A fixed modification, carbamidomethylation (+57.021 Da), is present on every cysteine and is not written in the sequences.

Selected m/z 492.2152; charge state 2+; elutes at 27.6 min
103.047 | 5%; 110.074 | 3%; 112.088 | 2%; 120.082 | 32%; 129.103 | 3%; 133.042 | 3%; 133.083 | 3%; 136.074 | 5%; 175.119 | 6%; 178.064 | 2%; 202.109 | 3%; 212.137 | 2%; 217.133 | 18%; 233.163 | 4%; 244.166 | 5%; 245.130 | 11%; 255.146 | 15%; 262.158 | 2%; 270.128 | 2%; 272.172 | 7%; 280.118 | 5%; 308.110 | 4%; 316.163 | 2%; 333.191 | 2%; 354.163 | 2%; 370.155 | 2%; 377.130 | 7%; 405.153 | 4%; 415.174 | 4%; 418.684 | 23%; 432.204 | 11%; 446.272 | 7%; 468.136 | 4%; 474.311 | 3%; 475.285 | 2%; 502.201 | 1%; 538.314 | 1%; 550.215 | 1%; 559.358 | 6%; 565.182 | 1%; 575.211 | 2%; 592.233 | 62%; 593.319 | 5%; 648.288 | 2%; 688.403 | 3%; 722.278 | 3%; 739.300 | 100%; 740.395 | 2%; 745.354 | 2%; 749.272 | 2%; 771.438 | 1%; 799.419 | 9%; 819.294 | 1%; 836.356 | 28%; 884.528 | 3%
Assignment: FPFCCPR
Certainty: confident
Also possible: none
Precursor error: +0.5 ppm; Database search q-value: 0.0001; Order taken from the database: none
Fragment ions: 112.088: imm(R-NH3) | 120.082: imm(F) | 133.042: imm(C(cam)) | 175.119: y1 | 217.133: a2 | 245.130: b2 | 255.146: y2-NH3 | 272.172: y2 | 370.155: y5(2+) | 415.174: y3-NH3 | 418.684: y6(2+) | 432.204: y3 | 468.136: internal FCC | 575.211: y4-NH3 | 592.233: y4 | 722.278: y5-NH3 | 739.300: y5 | 836.356: y6

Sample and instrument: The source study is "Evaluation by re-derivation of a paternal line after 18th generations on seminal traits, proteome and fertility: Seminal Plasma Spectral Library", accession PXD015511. Sample species: Oryctolagus cuniculus. Recorded for this sample: strain: paternal line R; material: seminal plasma; extract: 1D SDS-PAGE gel slices, in-gel trypsin digest. Cleaved with trypsin. Data acquired on TripleTOF 5600.